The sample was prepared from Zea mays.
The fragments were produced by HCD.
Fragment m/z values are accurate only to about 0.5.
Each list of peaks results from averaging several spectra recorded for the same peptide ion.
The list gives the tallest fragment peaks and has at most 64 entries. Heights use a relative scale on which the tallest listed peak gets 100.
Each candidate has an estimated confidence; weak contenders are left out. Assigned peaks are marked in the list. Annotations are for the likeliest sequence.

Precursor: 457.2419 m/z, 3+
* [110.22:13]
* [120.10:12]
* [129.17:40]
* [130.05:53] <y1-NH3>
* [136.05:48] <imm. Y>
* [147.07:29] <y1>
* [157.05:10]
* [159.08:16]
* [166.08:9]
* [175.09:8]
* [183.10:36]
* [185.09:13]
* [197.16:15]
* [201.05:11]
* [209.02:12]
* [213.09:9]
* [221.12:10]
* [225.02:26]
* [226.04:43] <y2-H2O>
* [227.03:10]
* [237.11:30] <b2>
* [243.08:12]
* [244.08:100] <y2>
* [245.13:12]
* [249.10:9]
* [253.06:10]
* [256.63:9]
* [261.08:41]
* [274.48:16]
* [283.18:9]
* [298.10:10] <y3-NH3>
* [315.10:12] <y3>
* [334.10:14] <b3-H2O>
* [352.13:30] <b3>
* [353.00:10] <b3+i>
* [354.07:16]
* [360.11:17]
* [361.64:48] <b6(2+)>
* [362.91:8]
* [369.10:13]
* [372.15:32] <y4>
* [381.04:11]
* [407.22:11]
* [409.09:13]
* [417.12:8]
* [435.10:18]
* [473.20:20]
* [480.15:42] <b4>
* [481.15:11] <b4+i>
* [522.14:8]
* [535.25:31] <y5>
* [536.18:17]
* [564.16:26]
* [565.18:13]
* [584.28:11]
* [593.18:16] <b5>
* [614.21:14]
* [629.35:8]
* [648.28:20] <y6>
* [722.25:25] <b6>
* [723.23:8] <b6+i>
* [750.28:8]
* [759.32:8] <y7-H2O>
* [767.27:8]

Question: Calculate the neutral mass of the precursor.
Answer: Take the m/z, subtract 1.00728, multiply what remains by 3, and you get 1368.704 Da.

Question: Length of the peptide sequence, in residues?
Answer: Residue count: 12.

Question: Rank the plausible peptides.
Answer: VHDQIELYGAPK (prob. 99%)

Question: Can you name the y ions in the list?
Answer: y1, y2, y3, y4, y5 and y6.

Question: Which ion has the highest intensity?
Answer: At m/z 244.08 the ion is y2, which denotes the last 2 residues (PK), charge 1+.

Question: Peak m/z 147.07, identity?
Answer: The annotation at m/z 147.07 is y1, which stands for the last residue (K), charge 1+.